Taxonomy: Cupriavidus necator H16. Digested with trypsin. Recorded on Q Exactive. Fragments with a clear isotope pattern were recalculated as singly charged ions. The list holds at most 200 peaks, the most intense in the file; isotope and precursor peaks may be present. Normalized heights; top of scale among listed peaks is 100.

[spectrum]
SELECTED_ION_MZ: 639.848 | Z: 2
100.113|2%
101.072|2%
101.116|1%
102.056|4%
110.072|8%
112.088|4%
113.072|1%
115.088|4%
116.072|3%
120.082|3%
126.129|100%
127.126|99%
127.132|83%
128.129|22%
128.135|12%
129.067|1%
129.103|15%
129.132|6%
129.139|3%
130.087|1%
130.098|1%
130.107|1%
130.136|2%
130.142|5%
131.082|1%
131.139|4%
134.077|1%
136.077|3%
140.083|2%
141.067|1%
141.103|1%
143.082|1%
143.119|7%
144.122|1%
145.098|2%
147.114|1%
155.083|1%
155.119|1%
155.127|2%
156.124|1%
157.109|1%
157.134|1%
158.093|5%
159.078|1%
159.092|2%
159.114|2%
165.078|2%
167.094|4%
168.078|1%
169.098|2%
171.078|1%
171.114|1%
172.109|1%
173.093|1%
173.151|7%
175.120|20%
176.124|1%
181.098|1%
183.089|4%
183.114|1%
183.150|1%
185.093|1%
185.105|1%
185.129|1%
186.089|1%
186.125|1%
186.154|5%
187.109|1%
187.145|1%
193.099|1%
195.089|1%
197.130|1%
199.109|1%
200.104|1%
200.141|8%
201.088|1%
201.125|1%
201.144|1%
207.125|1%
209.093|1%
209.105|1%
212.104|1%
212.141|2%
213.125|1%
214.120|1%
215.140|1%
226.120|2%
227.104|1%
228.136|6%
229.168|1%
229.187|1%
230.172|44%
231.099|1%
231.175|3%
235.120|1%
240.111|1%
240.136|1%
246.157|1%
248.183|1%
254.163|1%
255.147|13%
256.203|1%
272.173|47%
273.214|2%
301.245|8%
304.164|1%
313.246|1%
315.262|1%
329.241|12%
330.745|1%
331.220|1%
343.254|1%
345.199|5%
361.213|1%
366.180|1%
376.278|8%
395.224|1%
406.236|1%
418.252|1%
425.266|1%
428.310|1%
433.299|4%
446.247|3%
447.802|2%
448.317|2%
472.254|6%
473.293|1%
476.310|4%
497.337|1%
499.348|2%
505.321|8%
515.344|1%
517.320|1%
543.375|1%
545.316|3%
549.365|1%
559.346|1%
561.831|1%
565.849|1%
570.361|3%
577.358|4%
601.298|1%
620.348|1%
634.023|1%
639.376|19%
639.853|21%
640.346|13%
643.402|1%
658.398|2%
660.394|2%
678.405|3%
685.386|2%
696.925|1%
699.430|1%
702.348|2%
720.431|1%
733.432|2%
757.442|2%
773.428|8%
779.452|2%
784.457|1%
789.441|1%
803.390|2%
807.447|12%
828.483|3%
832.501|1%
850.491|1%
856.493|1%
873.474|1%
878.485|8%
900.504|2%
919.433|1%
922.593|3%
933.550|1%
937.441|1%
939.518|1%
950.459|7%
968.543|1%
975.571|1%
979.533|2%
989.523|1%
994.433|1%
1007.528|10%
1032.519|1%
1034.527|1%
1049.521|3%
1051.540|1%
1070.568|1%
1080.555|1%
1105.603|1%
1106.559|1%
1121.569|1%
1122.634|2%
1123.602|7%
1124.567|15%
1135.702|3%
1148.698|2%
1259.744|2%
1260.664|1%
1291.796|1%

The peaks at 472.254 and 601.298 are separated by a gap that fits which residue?
Here the gap is 129.044, a match for glutamate (E) with its residue mass of 129.043.

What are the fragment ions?
175.12  y1 +R
272.17  y2 +P
472.25  y4 +AE
601.30  y5 +E
702.35  y6 +T
803.39  y7 +T
950.46  y8 +F
329.24  b1 +(tmt)-V
476.31  b2 +F
577.36  b3 +T
678.41  b4 +T
807.45  b5 +E
878.49  b6 +A
1007.53  b7 +E
157.11  y1-H2O
158.09  y1-NH3
254.16  y2-H2O
255.15  y2-NH3
559.35  b3-H2O
660.39  b4-H2O
789.44  b5-H2O
989.52  b7-H2O
301.25  a1
448.32  a2
549.37  a3
779.45  a5
850.49  a6
979.53  a7
639.85  precursor^2
102.06  E immonium
112.09  R-NH3 immonium
120.08  F immonium
230.17  cleaved tag
126.13  reporter
127.13  reporter
127.13  reporter
128.13  reporter
128.14  reporter
129.13  reporter
129.14  reporter
130.14  reporter
130.14  reporter
131.14  reporter
176.12  y1 M+1
231.18  cleaved tag M+1

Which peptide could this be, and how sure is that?
- (tmt)-VFTTEAEPR (99%)

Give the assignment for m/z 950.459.
The peak at m/z 950.459 is assigned to y8, which represents the last 8 residues (FTTEAEPR), charge 1+.

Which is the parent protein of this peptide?
YncE family protein (H16_B1303, Q0K1N1), residues 264 to 272.